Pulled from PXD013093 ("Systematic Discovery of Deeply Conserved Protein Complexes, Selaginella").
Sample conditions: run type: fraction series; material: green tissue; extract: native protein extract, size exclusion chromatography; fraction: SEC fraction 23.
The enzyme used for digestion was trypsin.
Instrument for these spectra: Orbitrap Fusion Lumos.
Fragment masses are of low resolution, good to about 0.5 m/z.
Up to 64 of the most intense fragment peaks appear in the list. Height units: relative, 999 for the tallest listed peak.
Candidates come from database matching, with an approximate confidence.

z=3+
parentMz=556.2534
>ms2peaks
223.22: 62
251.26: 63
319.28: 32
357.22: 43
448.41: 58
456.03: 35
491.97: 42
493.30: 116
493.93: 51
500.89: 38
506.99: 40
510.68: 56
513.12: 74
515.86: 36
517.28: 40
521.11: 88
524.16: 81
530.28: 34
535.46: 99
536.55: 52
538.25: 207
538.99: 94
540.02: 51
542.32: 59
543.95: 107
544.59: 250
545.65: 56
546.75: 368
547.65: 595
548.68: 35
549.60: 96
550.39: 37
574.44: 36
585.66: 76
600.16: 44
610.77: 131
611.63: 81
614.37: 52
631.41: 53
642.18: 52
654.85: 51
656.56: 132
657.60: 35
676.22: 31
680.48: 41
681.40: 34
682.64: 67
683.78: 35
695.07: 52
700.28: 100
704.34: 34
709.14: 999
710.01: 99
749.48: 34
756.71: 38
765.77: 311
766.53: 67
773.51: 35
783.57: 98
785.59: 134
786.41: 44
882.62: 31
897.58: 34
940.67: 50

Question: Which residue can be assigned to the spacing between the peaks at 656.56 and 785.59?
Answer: That is a gap of 129.03, so it matches glutamate (E) (residue mass 129.04).

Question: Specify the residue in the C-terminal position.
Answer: R = arginine.

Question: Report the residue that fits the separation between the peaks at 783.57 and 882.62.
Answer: The match is valine (V): gap 99.05, residue mass 99.07.

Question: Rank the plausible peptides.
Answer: {"HIGGSDDTVEAHESGR": "high, 99%"}

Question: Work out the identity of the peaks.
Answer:
251.26: b2
319.28: y3
448.41: y4
493.30: y9(2+)
549.60: b6-H2O
610.77: b12(2+)
656.56: y6
657.60: y6 13C
680.48: y13(2+)
700.28: y14-H2O(2+)
709.14: y14(2+)
765.77: y15(2+)
783.57: b8
785.59: y7
786.41: y7 13C
882.62: b9

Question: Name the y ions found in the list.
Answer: y3, y4, y6, y7, y9, y13, y14 and y15.